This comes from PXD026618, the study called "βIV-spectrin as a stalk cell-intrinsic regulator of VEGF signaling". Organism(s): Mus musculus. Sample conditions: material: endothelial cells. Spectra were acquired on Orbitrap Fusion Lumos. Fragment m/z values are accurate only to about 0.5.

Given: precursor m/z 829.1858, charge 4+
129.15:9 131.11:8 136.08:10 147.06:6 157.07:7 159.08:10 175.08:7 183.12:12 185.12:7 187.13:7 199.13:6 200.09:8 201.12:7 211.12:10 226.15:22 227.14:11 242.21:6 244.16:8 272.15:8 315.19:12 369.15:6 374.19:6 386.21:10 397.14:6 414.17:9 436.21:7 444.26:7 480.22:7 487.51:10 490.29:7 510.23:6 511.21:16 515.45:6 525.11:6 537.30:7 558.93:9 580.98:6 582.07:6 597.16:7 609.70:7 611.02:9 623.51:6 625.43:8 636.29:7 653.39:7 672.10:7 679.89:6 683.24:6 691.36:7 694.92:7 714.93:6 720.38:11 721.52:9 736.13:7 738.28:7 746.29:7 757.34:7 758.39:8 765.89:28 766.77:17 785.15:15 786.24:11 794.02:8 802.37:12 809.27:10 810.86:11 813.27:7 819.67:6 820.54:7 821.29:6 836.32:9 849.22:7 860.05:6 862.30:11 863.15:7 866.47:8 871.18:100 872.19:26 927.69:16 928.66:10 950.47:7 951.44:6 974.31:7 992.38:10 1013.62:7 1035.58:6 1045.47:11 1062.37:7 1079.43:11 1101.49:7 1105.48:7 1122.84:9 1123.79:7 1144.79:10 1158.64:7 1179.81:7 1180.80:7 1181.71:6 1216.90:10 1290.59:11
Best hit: [-17.0265]-QSTPQPLFSTSSSEIPLPESLHTKPNVRPR, probability 99%
Precursor error: +1.2 ppm | Intensity explained: 28% | Observed mass: 3312.714 Da
Peak annotations: 157.07 (y1-H2O) | 175.08 (y1) | 199.13 (b2) | 272.15 (y2) | 397.14 (b4) | 525.11 (b5) | 720.38 (y6-H2O) | 765.89 (y13++) | 836.32 (b16++) | 866.47 (y7) | 871.18 (y15++) | 927.69 (y16++) | 992.38 (y17++) | 1035.58 (y18++) | 1079.43 (y19++) | 1122.84 (y20++) | 1216.90 (y22++) | 1290.59 (y23++)